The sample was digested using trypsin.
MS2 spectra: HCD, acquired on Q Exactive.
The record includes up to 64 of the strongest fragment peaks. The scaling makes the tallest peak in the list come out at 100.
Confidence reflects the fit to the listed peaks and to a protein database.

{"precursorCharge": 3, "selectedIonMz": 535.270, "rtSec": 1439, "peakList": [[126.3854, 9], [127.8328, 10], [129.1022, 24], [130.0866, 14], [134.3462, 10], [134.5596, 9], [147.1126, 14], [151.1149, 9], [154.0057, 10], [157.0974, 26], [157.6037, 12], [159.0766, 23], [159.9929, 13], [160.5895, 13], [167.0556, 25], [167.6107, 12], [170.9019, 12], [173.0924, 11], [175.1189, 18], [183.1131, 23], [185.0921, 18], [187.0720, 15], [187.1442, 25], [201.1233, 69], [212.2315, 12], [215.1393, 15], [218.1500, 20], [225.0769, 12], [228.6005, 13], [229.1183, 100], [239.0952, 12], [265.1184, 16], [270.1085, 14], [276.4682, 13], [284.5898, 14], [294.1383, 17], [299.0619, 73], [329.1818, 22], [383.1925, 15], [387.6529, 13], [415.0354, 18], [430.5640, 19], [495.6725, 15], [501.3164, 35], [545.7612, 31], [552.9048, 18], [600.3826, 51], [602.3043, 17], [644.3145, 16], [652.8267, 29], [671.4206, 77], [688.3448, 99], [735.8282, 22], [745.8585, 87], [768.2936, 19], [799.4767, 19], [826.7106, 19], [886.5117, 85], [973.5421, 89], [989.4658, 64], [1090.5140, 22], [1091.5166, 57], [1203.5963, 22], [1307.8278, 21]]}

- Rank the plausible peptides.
  IDATLTDEQRDQAK
Match probability: 0.99

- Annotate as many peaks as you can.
  147.1126 y1 +K; 218.1500 y2 +A; 989.4658 y8; 1090.5140 y9 +T; 545.7612 y9^2; 1203.5963 y10 +L; 602.3043 y10^2; 652.8267 y11^2 +T; 688.3448 y12^2 +A; 745.8585 y13^2 +D; 229.1183 b2 +ID; 129.1022 y1-H2O; 130.0866 y1-NH3; 329.1818 y3-NH3; 644.3145 y11-NH3^2; 383.1925 b4-H2O; 201.1233 a2

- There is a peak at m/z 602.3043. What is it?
  mz=602.3043; ion=y10^2; description=the last 10 residues (LTDEQRDQAK), charge 2+

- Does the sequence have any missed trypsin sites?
  1 left uncut: after R10.

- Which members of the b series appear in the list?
  b2.